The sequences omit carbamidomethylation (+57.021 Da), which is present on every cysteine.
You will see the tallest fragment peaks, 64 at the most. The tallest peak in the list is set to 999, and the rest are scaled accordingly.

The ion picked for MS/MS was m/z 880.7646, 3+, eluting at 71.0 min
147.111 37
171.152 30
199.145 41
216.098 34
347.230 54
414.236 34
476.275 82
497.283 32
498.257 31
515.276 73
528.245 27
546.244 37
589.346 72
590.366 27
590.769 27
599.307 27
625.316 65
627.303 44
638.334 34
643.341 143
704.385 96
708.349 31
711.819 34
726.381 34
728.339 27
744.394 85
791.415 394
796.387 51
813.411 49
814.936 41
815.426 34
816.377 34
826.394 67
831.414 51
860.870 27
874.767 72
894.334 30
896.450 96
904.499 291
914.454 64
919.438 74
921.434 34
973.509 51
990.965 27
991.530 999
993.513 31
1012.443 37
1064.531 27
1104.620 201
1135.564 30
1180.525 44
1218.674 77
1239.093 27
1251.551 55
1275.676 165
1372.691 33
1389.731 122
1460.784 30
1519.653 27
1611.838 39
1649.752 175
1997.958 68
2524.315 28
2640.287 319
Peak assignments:
y(9): 991.530
y(7): 791.415
precursor: 2640.287
y(8): 904.499
y(10): 1104.620
b(16): 1649.752
y(12): 1275.676
b(6): 643.341
y(13): 1389.731
y(6): 704.385
b(7): 744.394
y(4): 476.275
y(11): 1218.674
b(5): 515.276
precursor-H2O+++: 874.767
y(5): 589.346
y(19): 1997.958
b(9)-H3PO4: 914.454
b(12): 1251.551
y(3): 347.230
b(8): 831.414
y(9)-H2O: 973.509
b(8)-H2O: 813.411
b(11): 1180.525
b(2): 199.145
y(16)++: 814.936
y(16)-NH3: 1611.838
y(1): 147.111
b(9): 1012.443
b(4): 414.236
int. SQ: 216.098
y(12)++: 638.334
b(7)-H2O: 726.381
y(13)-NH3: 1372.691
b(5)-NH3: 498.257
a(2): 171.152
y(14): 1460.784
y(19)-NH3++: 990.965
b(15)-NH3: 1519.653
Best match: VVSQTQTST(ph)PAANGNISLSDLETVK (0.80); VVSQTQTS(ph)TPAANGNISLSDLETVK (0.15)
Precursor neutral mass: 2639.272 Da

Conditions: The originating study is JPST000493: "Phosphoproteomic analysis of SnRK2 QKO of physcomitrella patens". Sample conditions: organism: Physcomitrella patens. Peptides were generated by digestion with trypsin. Note that the instrument was TripleTOF 5600.